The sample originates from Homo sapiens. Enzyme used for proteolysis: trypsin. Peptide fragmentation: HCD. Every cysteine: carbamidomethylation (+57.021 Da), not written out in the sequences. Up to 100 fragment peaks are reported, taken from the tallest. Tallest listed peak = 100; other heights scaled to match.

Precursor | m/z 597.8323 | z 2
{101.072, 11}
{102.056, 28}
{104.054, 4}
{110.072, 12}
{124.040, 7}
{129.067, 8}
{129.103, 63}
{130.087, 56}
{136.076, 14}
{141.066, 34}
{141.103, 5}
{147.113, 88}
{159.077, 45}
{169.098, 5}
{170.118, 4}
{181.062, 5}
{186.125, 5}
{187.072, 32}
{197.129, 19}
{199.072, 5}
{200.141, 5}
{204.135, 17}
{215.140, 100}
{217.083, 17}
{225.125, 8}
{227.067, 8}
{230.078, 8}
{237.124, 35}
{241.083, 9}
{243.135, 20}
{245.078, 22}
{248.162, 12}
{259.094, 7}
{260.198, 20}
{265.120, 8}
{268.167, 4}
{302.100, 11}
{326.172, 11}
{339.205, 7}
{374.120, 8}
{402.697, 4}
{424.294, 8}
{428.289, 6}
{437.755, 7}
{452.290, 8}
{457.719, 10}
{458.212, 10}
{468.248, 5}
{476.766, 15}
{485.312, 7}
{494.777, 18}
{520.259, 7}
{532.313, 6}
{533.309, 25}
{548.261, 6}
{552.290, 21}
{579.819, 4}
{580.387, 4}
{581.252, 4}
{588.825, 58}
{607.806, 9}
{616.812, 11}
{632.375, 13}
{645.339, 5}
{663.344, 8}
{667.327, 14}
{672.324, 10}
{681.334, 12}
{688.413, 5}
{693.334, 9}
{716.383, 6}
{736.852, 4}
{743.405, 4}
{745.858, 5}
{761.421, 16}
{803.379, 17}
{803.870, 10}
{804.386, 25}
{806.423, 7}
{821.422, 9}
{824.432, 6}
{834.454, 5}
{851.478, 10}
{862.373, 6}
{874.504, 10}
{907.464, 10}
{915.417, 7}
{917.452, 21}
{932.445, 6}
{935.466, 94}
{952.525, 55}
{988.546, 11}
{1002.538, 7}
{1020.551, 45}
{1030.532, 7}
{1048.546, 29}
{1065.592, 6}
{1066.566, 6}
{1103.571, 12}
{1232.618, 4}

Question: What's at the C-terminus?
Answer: K, that is, lysine.

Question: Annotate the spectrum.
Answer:
ion	m/z
a2	215.140
b8	935.466
y1	147.113
y1-H2O	129.103
parent-H2O^2	588.825
y1-NH3	130.087
y8	952.525
int AS	159.077
a9	1020.551
int TY-CO	237.124
int AS-H2O	141.066
b9	1048.546
a1	102.056
y9^2	533.309
b7-NH3	804.386
b8-H2O	917.452
b2	243.135
y2	260.198
y8^2	476.766
imm(Y)	136.076
b3-H2O	326.172
a8	907.464
y7	851.478
b7	821.422
b2-H2O	225.125
int TY	265.120
b5	663.344
b9-H2O	1030.532
y5	532.313
y6	688.413
b5-H2O	645.339
y7-NH3	834.454
b7-NH3^2	402.697

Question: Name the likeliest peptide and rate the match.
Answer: EITYRASNIK
Probability: 0.99
Competing matches: none

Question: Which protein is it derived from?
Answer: FACT complex subunit SPT16 (SUPT16H, Q9Y5B9), residues 597 to 606.

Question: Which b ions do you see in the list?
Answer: b2, b5, b7, b8 and b9.

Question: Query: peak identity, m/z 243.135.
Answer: The m/z 243.135 peak is b2, meaning the first 2 residues (EI), charge 1+.